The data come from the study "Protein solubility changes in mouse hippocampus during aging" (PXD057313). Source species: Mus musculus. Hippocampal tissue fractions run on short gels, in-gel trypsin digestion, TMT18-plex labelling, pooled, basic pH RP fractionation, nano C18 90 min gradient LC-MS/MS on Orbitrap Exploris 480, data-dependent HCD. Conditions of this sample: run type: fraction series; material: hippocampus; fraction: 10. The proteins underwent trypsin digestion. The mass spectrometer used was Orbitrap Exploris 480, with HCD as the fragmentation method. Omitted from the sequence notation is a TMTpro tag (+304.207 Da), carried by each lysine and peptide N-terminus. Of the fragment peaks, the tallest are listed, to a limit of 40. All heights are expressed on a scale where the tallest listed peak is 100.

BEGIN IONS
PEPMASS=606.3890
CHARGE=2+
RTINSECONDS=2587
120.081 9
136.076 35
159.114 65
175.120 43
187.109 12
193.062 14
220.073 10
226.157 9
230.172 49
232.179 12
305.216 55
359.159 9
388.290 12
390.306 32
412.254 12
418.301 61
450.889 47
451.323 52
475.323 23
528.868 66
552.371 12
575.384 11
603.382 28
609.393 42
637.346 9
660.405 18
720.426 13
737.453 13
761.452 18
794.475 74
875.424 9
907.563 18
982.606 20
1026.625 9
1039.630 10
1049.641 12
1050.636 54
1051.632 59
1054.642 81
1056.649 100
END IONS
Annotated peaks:
451.323: y1+ +K
609.393: y3+ +AS
737.453: y5+ +AG
794.475: y6+ +G
418.301: b1+ +I
475.323: b2+ +G
603.382: b4+ +AG
761.452: b6+ +AS
720.426: y5-NH3+
390.306: a1+
575.384: a4+
305.216: cleaved tag
Best match: IGAGASK
Posterior probability: 0.80
Lower-ranked matches: other [0.20]
Neutral mass: 1210.763 Da